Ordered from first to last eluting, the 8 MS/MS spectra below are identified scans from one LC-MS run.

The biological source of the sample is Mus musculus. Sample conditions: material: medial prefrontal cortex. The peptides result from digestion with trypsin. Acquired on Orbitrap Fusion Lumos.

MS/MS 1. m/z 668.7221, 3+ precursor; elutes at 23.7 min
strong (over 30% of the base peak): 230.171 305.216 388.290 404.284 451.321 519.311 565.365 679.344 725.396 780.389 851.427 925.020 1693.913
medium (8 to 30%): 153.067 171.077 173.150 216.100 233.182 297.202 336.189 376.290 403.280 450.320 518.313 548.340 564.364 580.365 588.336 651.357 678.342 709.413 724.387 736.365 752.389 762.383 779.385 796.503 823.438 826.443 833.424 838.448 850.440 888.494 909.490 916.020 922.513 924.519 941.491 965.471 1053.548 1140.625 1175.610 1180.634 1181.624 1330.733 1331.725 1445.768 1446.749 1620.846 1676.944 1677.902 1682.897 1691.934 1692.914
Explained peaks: 451.32 (y1), 580.37 (y2), 709.41 (y3), 838.45 (y4), 909.49 (y5), 1053.55 (y7), 404.28 (b1), 519.31 (b2), 548.34 (b5++), 376.29 (a1), 216.10 (internal GSA), 305.22 (whole tag)
What it could be: {"(+304.21)-VDK(+304.21)GSAEEEK(+304.21)": "99%"}
Looks chimeric with: (+304.21)-VDC(+57.02)TANTNTC(+57.02)NK(+304.21) [z=3] - 565.37 (y2), 679.34 (b3), 725.40 (y3), 780.39 (b4), 826.44 (y4), 851.43 (b5), 965.47 (b6)

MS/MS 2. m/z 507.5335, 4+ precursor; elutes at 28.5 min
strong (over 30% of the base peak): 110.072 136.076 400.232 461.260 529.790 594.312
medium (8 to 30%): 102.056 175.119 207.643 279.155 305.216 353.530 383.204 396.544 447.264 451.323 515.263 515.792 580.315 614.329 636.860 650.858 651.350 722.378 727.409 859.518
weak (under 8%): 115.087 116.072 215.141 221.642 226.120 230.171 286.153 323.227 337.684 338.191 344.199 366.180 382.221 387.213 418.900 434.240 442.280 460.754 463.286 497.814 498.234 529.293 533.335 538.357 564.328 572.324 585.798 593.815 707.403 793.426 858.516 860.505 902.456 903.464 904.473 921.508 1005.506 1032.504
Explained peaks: 175.12 (y1), 400.23 (y3), 515.26 (y4), 614.33 (y5), 727.41 (y6), 921.51 (b5), 461.26 (b5++), 529.79 (b6++), 353.53 (b6+++), 594.31 (b7++), 396.54 (b7+++), 650.86 (b8++), 434.24 (b8+++), 707.40 (b9++), 286.15 (y2-NH3), 382.22 (y3-H2O), 383.20 (y3-NH3), 498.23 (y4-NH3), 585.80 (b7-NH3++), 226.12 (internal PQ), 102.06 (imm E), 110.07 (imm H), 305.22 (whole tag)
What it could be: {"(+304.21)-SRFPEHELIVDPQR": "99%"}

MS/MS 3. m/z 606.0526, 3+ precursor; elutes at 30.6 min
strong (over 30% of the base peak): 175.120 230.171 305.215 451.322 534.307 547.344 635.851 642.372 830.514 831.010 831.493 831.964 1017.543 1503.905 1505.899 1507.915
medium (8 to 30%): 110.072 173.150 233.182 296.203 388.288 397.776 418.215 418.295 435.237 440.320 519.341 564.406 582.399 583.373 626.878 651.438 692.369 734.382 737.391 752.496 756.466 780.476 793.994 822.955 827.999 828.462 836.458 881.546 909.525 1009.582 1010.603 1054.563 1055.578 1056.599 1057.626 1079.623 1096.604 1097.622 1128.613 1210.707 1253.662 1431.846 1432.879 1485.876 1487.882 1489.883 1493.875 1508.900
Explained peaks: 451.32 (y1), 564.41 (y2), 651.44 (y3), 780.48 (y4), 909.53 (y5), 1079.62 (y7), 397.78 (b2++), 626.88 (b6++), 305.22 (whole tag)
What it could be: {"(+304.21)-K(+304.21)GIEESLK(+304.21)": "90%"}
Looks chimeric with: (+304.21)-LEPRPSVAEVPYR [z=3] - 175.12 (y1), 435.24 (y3), 534.31 (y4), 547.34 (b2), 734.38 (y6), 1017.54 (y9)

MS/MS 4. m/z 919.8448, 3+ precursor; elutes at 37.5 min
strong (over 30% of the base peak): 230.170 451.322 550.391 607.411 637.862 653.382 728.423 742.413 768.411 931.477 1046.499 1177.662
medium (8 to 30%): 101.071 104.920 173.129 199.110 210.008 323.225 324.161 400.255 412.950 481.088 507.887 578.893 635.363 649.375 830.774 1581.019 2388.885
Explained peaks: 451.32 (y1), 550.39 (y2), 607.41 (y3), 1177.66 (y8), 637.86 (y9++), 649.38 (b6++), 742.41 (b7++), 101.07 (imm Q)
What it could be: {"(+304.21)-K(+304.21)QESESWPPEAC(+57.02)LGVK(+304.21)": "90%"}

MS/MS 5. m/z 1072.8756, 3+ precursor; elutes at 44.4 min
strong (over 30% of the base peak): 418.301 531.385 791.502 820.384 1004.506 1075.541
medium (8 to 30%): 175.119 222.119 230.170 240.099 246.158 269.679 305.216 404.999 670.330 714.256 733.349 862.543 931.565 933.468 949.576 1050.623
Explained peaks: 175.12 (y1), 246.16 (y2), 733.35 (y6), 820.38 (y7), 933.47 (y8), 1004.51 (y9), 1075.54 (y10), 418.30 (b1), 531.39 (b2), 791.50 (b4), 862.54 (b5), 949.58 (b6), 1050.62 (b7), 931.57 (b6-H2O), 305.22 (whole tag)
What it could be: {"(+304.21)-ILPYASTSSEGSNSTDNIAALSTEQEAR": "90%"}

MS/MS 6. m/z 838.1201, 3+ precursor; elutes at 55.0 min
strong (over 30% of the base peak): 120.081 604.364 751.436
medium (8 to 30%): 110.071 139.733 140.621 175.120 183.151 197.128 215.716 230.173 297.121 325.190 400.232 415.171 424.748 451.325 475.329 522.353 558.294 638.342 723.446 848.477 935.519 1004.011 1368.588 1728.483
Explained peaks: 175.12 (y1), 400.23 (y3), 638.34 (y5), 424.75 (y7++), 935.52 (y8), 475.33 (b2), 604.36 (b3), 751.44 (b4), 848.48 (b5), 415.17 (internal PMAD), 110.07 (imm H), 120.08 (imm F)
What it could be: {"(+304.21)-GIEFPMADLDALSPIHTPQR": "90%"}

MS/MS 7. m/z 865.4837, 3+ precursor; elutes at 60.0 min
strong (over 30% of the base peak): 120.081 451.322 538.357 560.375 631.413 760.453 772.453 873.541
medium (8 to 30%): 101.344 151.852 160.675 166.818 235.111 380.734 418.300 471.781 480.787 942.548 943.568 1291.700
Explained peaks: 451.32 (y1), 538.36 (y2), 772.45 (y4), 418.30 (b1), 560.38 (b3), 631.41 (b4), 760.45 (b5), 873.54 (b6), 1291.70 (b10-H2O), 120.08 (imm F)
What it could be: {"(+304.21)-LAAAELSFDSLASELSFSK(+304.21)": "90%"}

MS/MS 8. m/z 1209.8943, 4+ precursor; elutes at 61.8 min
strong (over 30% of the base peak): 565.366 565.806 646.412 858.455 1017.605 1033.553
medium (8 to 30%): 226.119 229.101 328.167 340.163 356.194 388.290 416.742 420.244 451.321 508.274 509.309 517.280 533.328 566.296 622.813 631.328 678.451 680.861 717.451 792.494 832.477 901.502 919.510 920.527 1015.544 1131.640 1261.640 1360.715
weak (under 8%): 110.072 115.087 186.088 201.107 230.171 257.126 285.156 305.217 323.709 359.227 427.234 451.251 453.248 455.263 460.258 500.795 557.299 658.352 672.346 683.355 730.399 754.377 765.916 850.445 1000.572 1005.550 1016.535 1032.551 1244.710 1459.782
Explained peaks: 451.32 (y1), 565.37 (y2), 678.45 (y3), 792.49 (y4), 1017.61 (y6), 509.31 (y6++), 1131.64 (y7), 420.24 (b1), 533.33 (b2), 646.41 (b3), 717.45 (b4), 832.48 (b5), 919.51 (b6), 1033.55 (b7), 1261.64 (b9), 1360.72 (b10), 1459.78 (b11), 1000.57 (y6-NH3), 500.80 (y6-NH3++), 901.50 (b6-H2O), 1015.54 (b7-H2O), 1016.54 (b7-NH3), 186.09 (internal AN), 201.11 (internal PM-CO), 226.12 (internal PQ), 229.10 (internal PM), 257.13 (internal ANA), 285.16 (internal VAN), 340.16 (internal NPQ), 356.19 (internal QNI), 453.25 (internal LNPQ), 110.07 (imm H), 305.22 (whole tag)
What it could be: {"(+304.21)-DLIADSNPMVVANAVAALSEISESHPNSNLLDLNPQNINK(+304.21)": "90%"}